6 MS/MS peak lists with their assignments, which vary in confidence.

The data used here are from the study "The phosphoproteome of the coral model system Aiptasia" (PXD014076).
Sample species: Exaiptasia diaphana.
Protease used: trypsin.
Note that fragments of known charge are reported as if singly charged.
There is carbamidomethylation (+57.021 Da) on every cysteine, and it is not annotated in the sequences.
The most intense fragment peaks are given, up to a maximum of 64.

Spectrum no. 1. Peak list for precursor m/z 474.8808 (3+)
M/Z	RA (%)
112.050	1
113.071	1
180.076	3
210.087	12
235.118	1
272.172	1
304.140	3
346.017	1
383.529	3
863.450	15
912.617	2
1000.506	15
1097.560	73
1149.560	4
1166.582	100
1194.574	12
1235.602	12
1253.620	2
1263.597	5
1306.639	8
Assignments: y2 +PR (272.172), y7 (863.450), y8 +H (1000.506), y9 +P (1097.560), y10-H3PO4 (1166.582), y11-H3PO4 (1253.620), internal PH (235.118)
Match: ASS[Phospho]PHNFSSRPR
Confidence: 80%
Lower-ranked matches: AS[Phospho]SPHNFSSRPR (confidence 20%)
These differ only in where the modification sits.

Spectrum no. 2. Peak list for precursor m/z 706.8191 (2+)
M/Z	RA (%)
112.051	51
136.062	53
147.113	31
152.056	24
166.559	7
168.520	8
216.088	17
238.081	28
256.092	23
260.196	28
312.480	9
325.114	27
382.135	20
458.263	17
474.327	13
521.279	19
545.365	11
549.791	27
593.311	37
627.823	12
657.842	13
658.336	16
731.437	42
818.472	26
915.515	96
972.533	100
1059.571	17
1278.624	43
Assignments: y1 +K (147.113), y2 +I (260.196), y4 +TI (474.327), y5 +A (545.365), y7 +GE (731.437), y8 +S (818.472), y9 +P (915.515), y9²⁺ (458.263), y10 +G (972.533), y11 +S (1059.571), y11-H2O²⁺ (521.279), y12-H2O²⁺ (549.791), y13-H3PO4²⁺ (593.311), b3-H3PO4 (256.092), p-H3PO4²⁺ (657.842)
Match: [Acetyl]-SS[Phospho]GSGPSGEATIIK
Confidence: 60%
Lower-ranked matches: [Acetyl]-S[Phospho]SGSGPSGEATIIK (confidence 30%); [Acetyl]-SSGS[Phospho]GPSGEATIIK (confidence 10%)
These differ only in where the modification sits.

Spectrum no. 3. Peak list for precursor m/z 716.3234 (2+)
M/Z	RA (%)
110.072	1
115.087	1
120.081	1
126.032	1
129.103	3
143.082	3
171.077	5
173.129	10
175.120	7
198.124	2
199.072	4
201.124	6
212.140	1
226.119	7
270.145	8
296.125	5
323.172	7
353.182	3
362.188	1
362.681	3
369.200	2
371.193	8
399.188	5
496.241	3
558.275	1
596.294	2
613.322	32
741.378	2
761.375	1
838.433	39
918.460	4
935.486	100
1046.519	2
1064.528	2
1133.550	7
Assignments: y1 +R (175.120), y3 +GH (369.200), y5 +PF (613.322), y6 +Q (741.378), y6²⁺ (371.193), y7 +P (838.433), y8 +P (935.486), y9 +E (1064.528), b2 +SL (201.124), y5-NH3 (596.294), y6-NH3²⁺ (362.681), y8-NH3 (918.460), y9-H2O (1046.519), y10-H3PO4 (1133.550), b3-H3PO4 (270.145), b4-H3PO4 (399.188), b5-H3PO4 (496.241), a2 (173.129), internal PQ-CO (198.124), internal PQ (226.119), internal PPQ (323.172), immonium H (110.072), immonium F (120.081)
Match: SLS[Phospho]EPPQPFGHR
Confidence: 98%
Lower-ranked matches: nothing close
Theoretical neutral mass: 1430.6344 Da
Precursor error: -1.5 ppm
Residues the ladder does not order: S1-L2, P8-F9, G10-H11

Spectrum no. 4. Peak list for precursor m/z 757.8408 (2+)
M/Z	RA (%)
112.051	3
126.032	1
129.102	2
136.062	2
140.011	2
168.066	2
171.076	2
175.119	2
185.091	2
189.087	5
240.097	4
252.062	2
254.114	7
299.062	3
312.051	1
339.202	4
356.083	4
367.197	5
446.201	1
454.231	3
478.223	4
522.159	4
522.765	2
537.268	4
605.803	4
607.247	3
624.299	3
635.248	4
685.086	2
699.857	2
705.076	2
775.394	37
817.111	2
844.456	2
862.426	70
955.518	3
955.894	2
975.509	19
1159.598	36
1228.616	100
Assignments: y1 +R (175.119), y4 +STD (478.223), y7 +PSL (775.394), y8 +S (862.426), y9 +I (975.509), y11 +PS (1159.598), b2 +ST (189.087), b3 +S[Phospho] (356.083), y10-H2O²⁺ (522.765), y12-H3PO4 (1228.616), b2-H2O (171.076), b5-H2O (522.159), b6-H2O (635.248), internal PS (185.091)
Match: STS[Phospho]PSISPSLSTDR
Confidence: 98%
Lower-ranked matches: nothing close
Theoretical neutral mass: 1513.6661 Da
Precursor error: +0.6 ppm
Residues the ladder does not order: S1-T2, P4-S5, P8-L10, S11-D13

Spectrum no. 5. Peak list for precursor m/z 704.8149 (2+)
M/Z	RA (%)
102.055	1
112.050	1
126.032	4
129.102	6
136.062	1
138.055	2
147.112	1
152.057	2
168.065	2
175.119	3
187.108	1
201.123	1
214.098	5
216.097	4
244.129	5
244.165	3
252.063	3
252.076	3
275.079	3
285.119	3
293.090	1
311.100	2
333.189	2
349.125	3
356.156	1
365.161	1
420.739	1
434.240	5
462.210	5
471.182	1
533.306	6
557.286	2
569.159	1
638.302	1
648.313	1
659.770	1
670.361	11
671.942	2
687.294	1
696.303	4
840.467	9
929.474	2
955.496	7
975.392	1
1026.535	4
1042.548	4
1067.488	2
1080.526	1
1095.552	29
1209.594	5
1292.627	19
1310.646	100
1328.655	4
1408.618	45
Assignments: y1 +R (175.119), y3 +SA (333.189), y4 +T (434.240), y5 +V (533.306), y6 +H (670.361), y8 +GL (840.467), y8²⁺ (420.739), y9 +D (955.496), y10 +A (1026.535), b2 +TN (216.097), b5 +S[Phospho]AD (569.159), b9 (975.392), y11-H3PO4 (1095.552), y12-H3PO4 (1209.594), b3-H3PO4 (285.119), b4-H3PO4 (356.156), b5-H3PO4 (471.182), p-NH3²⁺ (696.303), p (1408.618)
Match: TNS[Phospho]ADGLHVTSAR
Confidence: 95%
Lower-ranked matches: nothing close
Theoretical neutral mass: 1407.6144 Da
Precursor error: +0.6 ppm
Residues the ladder does not order: T1-N2, G6-L7, S11-A12

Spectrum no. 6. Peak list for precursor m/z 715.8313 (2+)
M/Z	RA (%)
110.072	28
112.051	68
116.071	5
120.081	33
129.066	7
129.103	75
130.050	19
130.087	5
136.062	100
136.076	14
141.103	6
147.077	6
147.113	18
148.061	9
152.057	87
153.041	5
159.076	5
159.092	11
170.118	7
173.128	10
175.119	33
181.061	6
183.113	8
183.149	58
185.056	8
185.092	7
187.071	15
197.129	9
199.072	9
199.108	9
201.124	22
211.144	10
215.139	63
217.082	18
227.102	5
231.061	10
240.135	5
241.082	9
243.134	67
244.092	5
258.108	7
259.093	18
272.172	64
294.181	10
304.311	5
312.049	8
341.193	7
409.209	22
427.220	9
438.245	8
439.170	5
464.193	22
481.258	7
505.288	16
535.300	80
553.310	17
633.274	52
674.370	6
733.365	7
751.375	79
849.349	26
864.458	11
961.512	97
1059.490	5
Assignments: y1 +R (175.119), y2 +P (272.172), y3 +S[Phospho] (439.170), y5 +PP (633.274), y7 +SE (849.349), y9 +PI (1059.490), b2 +LE (243.134), y3-H3PO4 (341.193), y4-H3PO4 (438.245), y5-H3PO4 (535.300), y7-H3PO4 (751.375), y8-H3PO4 (864.458), y9-H3PO4 (961.512), y9-H3PO4²⁺ (481.258), a2 (215.139), internal IS-CO (173.128), internal IS-H2O (183.113), internal PI-CO (183.149), internal SE-H2O (199.072), internal EP-CO (199.108), internal IS (201.124), internal PI (211.144), internal SE (217.082), internal EP (227.102), internal EE-H2O (241.082), internal EE (259.093), internal EPIS (427.220)
Match: LEEPISEPPS[Phospho]PR
Confidence: 99%
Lower-ranked matches: nothing close
Theoretical neutral mass: 1429.6490 Da
Precursor error: -0.7 ppm
Residues the ladder does not order: L1-E2, P4-I5, S6-E7